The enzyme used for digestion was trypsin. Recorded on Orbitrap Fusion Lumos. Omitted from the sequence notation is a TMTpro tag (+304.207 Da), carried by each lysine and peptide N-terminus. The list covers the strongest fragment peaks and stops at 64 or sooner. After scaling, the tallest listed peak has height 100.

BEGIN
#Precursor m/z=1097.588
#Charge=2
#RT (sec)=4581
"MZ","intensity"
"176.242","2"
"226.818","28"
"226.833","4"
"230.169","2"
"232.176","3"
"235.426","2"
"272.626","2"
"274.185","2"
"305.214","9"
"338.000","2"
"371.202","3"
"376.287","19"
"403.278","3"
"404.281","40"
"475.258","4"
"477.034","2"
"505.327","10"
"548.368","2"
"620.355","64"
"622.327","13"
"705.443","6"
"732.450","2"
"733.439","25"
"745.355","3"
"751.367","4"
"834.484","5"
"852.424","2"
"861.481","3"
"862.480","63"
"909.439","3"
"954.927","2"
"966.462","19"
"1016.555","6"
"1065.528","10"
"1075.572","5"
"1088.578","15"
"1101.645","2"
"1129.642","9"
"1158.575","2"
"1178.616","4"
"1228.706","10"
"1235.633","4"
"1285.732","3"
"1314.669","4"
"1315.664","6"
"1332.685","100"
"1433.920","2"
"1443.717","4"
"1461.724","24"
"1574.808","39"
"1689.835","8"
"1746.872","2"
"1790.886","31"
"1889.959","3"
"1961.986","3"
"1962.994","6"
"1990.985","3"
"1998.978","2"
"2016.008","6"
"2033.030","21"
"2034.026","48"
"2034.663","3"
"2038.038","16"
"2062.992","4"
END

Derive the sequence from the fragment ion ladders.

The precursor is at m/z 1097.588, its charge is 2+, and its neutral mass is 2193.161 Da.

y series read C-terminus first; origin at water plus a proton (19.018):
y2 274.185: +255.167 = a gap that could be R + V
y4 475.258: +201.073 = a gap that could be N + S
y5 622.327: +147.069 = F
y6 751.367: +129.040 = E
y7 852.424: +101.057 = T
y8 909.439: +57.015 = G
y9 966.462: +57.023 = G
y10 1065.528: +99.066 = V
y11 1178.616: +113.088 = L/I
y12 1235.633: +57.017 = G
y13 1332.685: +97.052 = P
y14 1461.724: +129.039 = E
y15 1574.808: +113.084 = L/I
y16 1689.835: +115.027 = D
y17 1790.886: +101.051 = T
MH+ minus the last y ion: 403.28 = V with the terminal +304.21

The b ions, taken from the N-terminus, build up from a proton (1.007):
b1 404.281: +403.274 = V with the terminal +304.21
b2 505.327: +101.046 = T
b3 620.355: +115.028 = D
b4 733.439: +113.084 = L/I
b5 862.480: +129.041 = E
b7 1016.555: +154.075 = a gap that could be G + P
b8 1129.642: +113.087 = L/I
b9 1228.706: +99.064 = V
b10 1285.732: +57.026 = G

The steps fix VTDLEPGLVGGTEF<gap 201.073><gap 255.167>, where a mass stands for residues that they leave open. L = Leu or Ile.

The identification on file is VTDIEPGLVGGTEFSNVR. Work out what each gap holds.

SN accounts for the 201.073 gap (calc. 201.075).
VR accounts for the 255.167 gap (calc. 255.170).
Peptide mass: 2193.160 Da (calculated).

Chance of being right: 0.99
Interpreted peaks: 274.185 -> y(2)+ | 305.214 -> whole tag | 371.202 -> y(3)-NH3+ | 376.287 -> a(1)+ | 404.281 -> b(1)+ | 475.258 -> y(4)+ | 505.327 -> b(2)+ | 620.355 -> b(3)+ | 622.327 -> y(5)+ | 705.443 -> a(4)+ | 733.439 -> b(4)+ | 751.367 -> y(6)+ | 834.484 -> a(5)+ | 852.424 -> y(7)+ | 862.480 -> b(5)+ | 909.439 -> y(8)+ | 966.462 -> y(9)+ | 1016.555 -> b(7)+ | 1065.528 -> y(10)+ | 1088.578 -> p-H2O++ | 1101.645 -> a(8)+ | 1129.642 -> b(8)+ | 1178.616 -> y(11)+ | 1228.706 -> b(9)+ | 1235.633 -> y(12)+ | 1285.732 -> b(10)+ | 1314.669 -> y(13)-H2O+ | 1315.664 -> y(13)-NH3+ | 1332.685 -> y(13)+ | 1443.717 -> y(14)-H2O+ | 1461.724 -> y(14)+ | 1574.808 -> y(15)+ | 1689.835 -> y(16)+ | 1790.886 -> y(17)+